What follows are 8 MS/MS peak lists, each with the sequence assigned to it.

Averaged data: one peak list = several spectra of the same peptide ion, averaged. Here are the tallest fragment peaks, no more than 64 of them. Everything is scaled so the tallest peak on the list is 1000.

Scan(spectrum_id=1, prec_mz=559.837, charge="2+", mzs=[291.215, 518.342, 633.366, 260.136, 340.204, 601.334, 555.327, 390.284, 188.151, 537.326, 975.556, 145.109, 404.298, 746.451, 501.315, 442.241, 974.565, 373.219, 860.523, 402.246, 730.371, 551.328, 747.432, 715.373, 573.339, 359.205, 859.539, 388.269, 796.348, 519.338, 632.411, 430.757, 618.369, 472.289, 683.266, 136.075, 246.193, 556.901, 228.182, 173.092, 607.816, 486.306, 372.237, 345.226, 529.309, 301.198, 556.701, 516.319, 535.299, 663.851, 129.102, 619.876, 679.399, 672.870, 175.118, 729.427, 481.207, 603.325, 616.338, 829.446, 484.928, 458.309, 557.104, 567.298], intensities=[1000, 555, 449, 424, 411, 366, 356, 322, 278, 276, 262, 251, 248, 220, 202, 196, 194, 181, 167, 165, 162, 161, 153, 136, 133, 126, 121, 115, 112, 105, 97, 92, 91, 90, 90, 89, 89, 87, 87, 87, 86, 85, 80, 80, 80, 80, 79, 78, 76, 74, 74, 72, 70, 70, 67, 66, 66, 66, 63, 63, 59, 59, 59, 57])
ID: [+144.1021]-DIIDNLK[+144.1021]
Estimated probability: 99%
Also possible: -
Fragment assignments:
| m/z | ion |
|---|---|
| 291.215 | y1 |
| 404.298 | y2 |
| 518.342 | y3 |
| 633.366 | y4 |
| 746.451 | y5 |
| 859.539 | y6 |
| 260.136 | b1 |
| 373.219 | b2 |
| 486.306 | b3 |
| 601.334 | b4 |
| 715.373 | b5 |
| 501.315 | y3-NH3 |
| 616.338 | y4-NH3 |
| 729.427 | y5-NH3 |
| 345.226 | a2 |
| 458.309 | a3 |
| 573.339 | a4 |
| 551.328 | prec-NH3²⁺ |
| 145.109 | intact tag |
| 519.338 | y3 iso1 |

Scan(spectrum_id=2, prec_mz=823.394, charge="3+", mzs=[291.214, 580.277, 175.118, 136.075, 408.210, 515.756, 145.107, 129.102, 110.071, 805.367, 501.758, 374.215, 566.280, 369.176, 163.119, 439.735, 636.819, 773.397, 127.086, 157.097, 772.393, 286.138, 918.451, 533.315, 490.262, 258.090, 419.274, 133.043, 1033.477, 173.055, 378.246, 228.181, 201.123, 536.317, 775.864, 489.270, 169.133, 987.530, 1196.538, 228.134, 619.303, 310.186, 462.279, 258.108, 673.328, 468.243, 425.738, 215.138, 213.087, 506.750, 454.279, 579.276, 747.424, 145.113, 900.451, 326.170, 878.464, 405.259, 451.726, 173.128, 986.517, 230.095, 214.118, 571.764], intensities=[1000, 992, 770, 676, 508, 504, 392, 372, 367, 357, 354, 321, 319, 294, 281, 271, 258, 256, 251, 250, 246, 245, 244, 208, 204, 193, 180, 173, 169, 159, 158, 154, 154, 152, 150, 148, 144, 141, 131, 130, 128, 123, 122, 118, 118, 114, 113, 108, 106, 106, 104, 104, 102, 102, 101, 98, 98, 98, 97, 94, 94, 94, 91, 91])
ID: [+144.1021]-E[-18.0106]GK[+144.1021]DDSQELYDIGEESLDR
Estimated probability: 99%
Also possible: -
Fragment assignments:
| m/z | ion |
|---|---|
| 175.118 | y1 |
| 490.262 | y4 |
| 619.303 | y5 |
| 805.367 | y7 |
| 918.451 | y8 |
| 1033.477 | y9 |
| 1196.538 | y10 |
| 408.210 | b5²⁺ |
| 451.726 | b6²⁺ |
| 515.756 | b7²⁺ |
| 580.277 | b8²⁺ |
| 636.819 | b9²⁺ |
| 775.864 | b11²⁺ |
| 506.750 | b7-H2O²⁺ |
| 571.764 | b8-NH3²⁺ |
| 286.138 | internal DIG |
| 136.075 | Y immonium |
| 145.107 | intact tag |

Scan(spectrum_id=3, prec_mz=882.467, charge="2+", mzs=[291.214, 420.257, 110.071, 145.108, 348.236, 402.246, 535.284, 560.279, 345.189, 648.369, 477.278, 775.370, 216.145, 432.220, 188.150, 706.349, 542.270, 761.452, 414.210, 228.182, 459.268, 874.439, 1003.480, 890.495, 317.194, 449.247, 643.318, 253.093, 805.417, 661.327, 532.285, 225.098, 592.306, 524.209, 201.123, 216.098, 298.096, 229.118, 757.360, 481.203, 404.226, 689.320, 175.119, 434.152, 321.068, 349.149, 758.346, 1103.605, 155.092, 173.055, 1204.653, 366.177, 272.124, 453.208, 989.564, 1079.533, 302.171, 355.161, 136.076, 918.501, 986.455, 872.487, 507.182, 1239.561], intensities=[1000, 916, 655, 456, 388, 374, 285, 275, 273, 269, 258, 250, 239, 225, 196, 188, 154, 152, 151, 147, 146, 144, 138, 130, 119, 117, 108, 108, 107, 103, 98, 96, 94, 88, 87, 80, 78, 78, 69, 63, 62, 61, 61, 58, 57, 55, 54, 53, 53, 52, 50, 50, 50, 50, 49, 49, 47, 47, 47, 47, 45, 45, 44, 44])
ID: [+144.1021]-AESQTNVEILDEK[+144.1021]
Estimated probability: 99%
Also possible: -
Fragment assignments:
| m/z | ion |
|---|---|
| 291.214 | y1 |
| 420.257 | y2 |
| 535.284 | y3 |
| 648.369 | y4 |
| 761.452 | y5 |
| 890.495 | y6 |
| 989.564 | y7 |
| 1103.605 | y8 |
| 1204.653 | y9 |
| 216.145 | b1 |
| 345.189 | b2 |
| 432.220 | b3 |
| 560.279 | b4 |
| 661.327 | b5 |
| 775.370 | b6 |
| 874.439 | b7 |
| 1003.480 | b8 |
| 402.246 | y2-H2O |
| 872.487 | y6-H2O |
| 414.210 | b3-H2O |
| 542.270 | b4-H2O |
| 643.318 | b5-H2O |
| 757.360 | b6-H2O |
| 758.346 | b6-NH3 |
| 986.455 | b8-NH3 |
| 188.150 | a1 |
| 317.194 | a2 |
| 404.226 | a3 |
| 532.285 | a4 |
| 201.123 | internal VE-CO |
| 216.098 | internal SQ |
| 229.118 | internal VE |
| 145.108 | intact tag |

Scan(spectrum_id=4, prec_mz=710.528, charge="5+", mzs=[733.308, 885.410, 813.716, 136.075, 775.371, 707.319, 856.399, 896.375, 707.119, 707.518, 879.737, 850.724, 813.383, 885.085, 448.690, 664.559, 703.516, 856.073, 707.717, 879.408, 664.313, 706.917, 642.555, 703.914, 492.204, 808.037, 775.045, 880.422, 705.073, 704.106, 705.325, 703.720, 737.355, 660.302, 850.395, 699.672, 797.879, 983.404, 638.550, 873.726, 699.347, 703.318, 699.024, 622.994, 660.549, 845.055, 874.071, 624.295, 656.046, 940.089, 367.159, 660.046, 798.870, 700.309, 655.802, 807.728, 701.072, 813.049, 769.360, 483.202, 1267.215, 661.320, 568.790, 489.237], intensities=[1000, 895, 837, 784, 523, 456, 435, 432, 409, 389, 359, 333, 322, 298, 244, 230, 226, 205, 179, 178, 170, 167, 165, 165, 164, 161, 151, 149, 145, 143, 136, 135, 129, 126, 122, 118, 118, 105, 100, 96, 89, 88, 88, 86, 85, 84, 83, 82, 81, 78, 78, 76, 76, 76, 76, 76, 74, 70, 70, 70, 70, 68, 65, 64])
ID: [+144.1021]-EGSADEYSQDNNNNK[+144.1021]TDDQNNDDNK[+144.1021]K[+144.1021]
Estimated probability: 90%
Also possible: -
Fragment assignments:
| m/z | ion |
|---|---|
| 797.879 | y11²⁺ |
| 622.994 | y12³⁺ |
| 699.024 | y14³⁺ |
| 775.045 | y16³⁺ |
| 813.383 | y17³⁺ |
| 856.073 | y18³⁺ |
| 885.085 | y19³⁺ |
| 489.237 | b4 |
| 733.308 | b6 |
| 896.375 | b7 |
| 983.404 | b8 |
| 705.325 | a6 |
| 706.917 | prec-H2O⁵⁺ |
| 707.119 | prec-NH3⁵⁺ |
| 136.075 | Y immonium |
| 699.347 | y14³⁺ iso1 |
| 699.672 | y14³⁺ iso2 |
| 707.319 | prec-NH3⁵⁺ iso1 |
| 707.518 | prec-NH3⁵⁺ iso2 |
| 707.717 | prec-NH3⁵⁺ iso3 |
| 813.716 | y17³⁺ iso1 |
| 856.399 | y18³⁺ iso1 |
| 885.410 | y19³⁺ iso1 |

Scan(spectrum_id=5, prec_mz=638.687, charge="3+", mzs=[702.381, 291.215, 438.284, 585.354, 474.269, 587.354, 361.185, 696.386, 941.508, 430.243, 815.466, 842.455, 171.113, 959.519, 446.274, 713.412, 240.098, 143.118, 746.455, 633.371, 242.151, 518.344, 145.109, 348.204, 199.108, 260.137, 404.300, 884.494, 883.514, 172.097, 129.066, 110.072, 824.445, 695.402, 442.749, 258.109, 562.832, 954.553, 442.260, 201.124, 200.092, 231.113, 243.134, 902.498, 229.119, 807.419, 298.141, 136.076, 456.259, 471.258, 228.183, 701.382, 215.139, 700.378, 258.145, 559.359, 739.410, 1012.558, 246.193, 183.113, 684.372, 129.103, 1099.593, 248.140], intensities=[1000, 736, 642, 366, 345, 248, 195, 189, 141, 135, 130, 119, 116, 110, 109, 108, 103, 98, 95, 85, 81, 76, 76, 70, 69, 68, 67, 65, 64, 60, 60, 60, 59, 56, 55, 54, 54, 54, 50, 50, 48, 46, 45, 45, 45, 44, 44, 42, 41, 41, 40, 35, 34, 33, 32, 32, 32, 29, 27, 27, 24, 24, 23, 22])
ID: [+144.1021]-DTILDISGLEQFFK[+144.1021]
Estimated probability: 99%
Also possible: -
Fragment assignments:
| m/z | ion |
|---|---|
| 291.215 | y1 |
| 438.284 | y2 |
| 585.354 | y3 |
| 713.412 | y4 |
| 842.455 | y5 |
| 1012.558 | y7 |
| 1099.593 | y8 |
| 260.137 | b1 |
| 361.185 | b2 |
| 474.269 | b3 |
| 587.354 | b4 |
| 702.381 | b5 |
| 815.466 | b6 |
| 902.498 | b7 |
| 959.519 | b8 |
| 695.402 | y4-H2O |
| 696.386 | y4-NH3 |
| 824.445 | y5-H2O |
| 456.259 | b3-H2O |
| 684.372 | b5-H2O |
| 884.494 | b7-H2O |
| 941.508 | b8-H2O |
| 446.274 | a3 |
| 559.359 | a4 |
| 143.118 | internal GL-CO |
| 171.113 | internal GL |
| 183.113 | internal IS-H2O |
| 201.124 | internal IS |
| 215.139 | internal TI |
| 229.119 | internal LD |
| 240.098 | internal EQ-H2O |
| 243.134 | internal LE |
| 258.109 | internal EQ |
| 258.145 | internal ISG |
| 145.109 | intact tag |

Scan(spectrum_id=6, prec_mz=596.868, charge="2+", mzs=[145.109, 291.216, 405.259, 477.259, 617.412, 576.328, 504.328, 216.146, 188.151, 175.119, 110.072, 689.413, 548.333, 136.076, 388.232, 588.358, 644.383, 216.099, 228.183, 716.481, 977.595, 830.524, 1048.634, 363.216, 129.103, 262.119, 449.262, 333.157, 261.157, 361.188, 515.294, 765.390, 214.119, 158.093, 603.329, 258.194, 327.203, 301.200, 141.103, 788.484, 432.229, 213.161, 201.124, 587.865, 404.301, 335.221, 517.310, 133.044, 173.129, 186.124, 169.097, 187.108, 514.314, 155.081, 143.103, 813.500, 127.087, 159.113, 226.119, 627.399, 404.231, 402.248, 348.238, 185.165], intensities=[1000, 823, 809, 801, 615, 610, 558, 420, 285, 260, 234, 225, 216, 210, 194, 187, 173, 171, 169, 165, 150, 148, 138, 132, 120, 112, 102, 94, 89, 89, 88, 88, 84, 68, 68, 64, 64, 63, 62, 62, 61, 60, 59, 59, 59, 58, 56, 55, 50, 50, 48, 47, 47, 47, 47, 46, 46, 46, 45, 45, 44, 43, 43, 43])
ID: [+144.1021]-AFNVLVNK[+144.1021]
Estimated probability: 99%
Also possible: -
Fragment assignments:
| m/z | ion |
|---|---|
| 291.216 | y1 |
| 405.259 | y2 |
| 504.328 | y3 |
| 617.412 | y4 |
| 716.481 | y5 |
| 830.524 | y6 |
| 977.595 | y7 |
| 216.146 | b1 |
| 363.216 | b2 |
| 477.259 | b3 |
| 576.328 | b4 |
| 689.413 | b5 |
| 788.484 | b6 |
| 388.232 | y2-NH3 |
| 813.500 | y6-NH3 |
| 188.151 | a1 |
| 335.221 | a2 |
| 449.262 | a3 |
| 548.333 | a4 |
| 587.865 | prec-H2O²⁺ |
| 588.358 | prec-NH3²⁺ |
| 185.165 | internal VL-CO |
| 186.124 | internal NV-CO |
| 213.161 | internal VL |
| 214.119 | internal NV |
| 262.119 | internal FN |
| 327.203 | internal NVL |
| 361.188 | internal FNV |
| 145.109 | intact tag |

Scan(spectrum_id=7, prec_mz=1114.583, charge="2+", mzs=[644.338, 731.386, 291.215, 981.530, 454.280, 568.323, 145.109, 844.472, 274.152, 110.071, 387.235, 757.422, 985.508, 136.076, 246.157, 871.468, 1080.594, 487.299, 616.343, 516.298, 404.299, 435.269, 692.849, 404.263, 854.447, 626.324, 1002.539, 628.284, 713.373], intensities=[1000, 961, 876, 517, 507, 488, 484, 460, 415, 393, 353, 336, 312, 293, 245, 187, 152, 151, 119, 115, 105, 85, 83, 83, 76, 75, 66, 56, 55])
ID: [+144.1021]-ELQELNNYVHIYNYK[+144.1021]
Estimated probability: 99%
Also possible: -
Fragment assignments:
| m/z | ion |
|---|---|
| 291.215 | y1 |
| 454.280 | y2 |
| 568.323 | y3 |
| 731.386 | y4 |
| 844.472 | y5 |
| 981.530 | y6 |
| 1080.594 | y7 |
| 274.152 | b1 |
| 387.235 | b2 |
| 644.338 | b4 |
| 757.422 | b5 |
| 871.468 | b6 |
| 985.508 | b7 |
| 692.849 | b10²⁺ |
| 713.373 | y4-H2O |
| 626.324 | b4-H2O |
| 854.447 | b6-NH3 |
| 246.157 | a1 |
| 487.299 | a3 |
| 616.343 | a4 |
| 110.071 | H immonium |
| 136.076 | Y immonium |
| 145.109 | intact tag |

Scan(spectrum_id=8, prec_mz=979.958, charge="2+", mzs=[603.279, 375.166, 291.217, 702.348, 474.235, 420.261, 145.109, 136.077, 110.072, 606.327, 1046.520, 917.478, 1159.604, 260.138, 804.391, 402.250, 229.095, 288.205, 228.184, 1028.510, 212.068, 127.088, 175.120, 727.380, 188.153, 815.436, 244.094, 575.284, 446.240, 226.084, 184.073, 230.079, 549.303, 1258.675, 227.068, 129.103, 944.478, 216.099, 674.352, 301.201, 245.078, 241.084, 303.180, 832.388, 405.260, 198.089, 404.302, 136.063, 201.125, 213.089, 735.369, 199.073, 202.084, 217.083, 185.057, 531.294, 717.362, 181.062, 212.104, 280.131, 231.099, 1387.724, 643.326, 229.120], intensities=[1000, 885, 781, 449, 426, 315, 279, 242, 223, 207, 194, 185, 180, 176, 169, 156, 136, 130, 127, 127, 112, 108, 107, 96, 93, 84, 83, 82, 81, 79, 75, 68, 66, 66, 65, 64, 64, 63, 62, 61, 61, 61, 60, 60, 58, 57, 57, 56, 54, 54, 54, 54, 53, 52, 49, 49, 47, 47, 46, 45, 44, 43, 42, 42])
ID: [+144.1021]-DDVEVIEIS[+79.9663]EGEEK[+144.1021]
Estimated probability: 99%
Also possible: -
Fragment assignments:
| m/z | ion |
|---|---|
| 291.217 | y1 |
| 420.261 | y2 |
| 549.303 | y3 |
| 606.327 | y4 |
| 735.369 | y5 |
| 260.138 | b1 |
| 375.166 | b2 |
| 474.235 | b3 |
| 603.279 | b4 |
| 702.348 | b5 |
| 815.436 | b6 |
| 944.478 | b7 |
| 402.250 | y2-H2O |
| 531.294 | y3-H2O |
| 717.362 | y5-H2O |
| 804.391 | y6-H3PO4 |
| 917.478 | y7-H3PO4 |
| 1046.520 | y8-H3PO4 |
| 1159.604 | y9-H3PO4 |
| 1258.675 | y10-H3PO4 |
| 1387.724 | y11-H3PO4 |
| 446.240 | a3 |
| 575.284 | a4 |
| 674.352 | a5 |
| 201.125 | internal VE-CO |
| 229.120 | internal VE |
| 145.109 | intact tag |

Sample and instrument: Sample species: Plasmodium falciparum. The peptide ions were fragmented by HCD.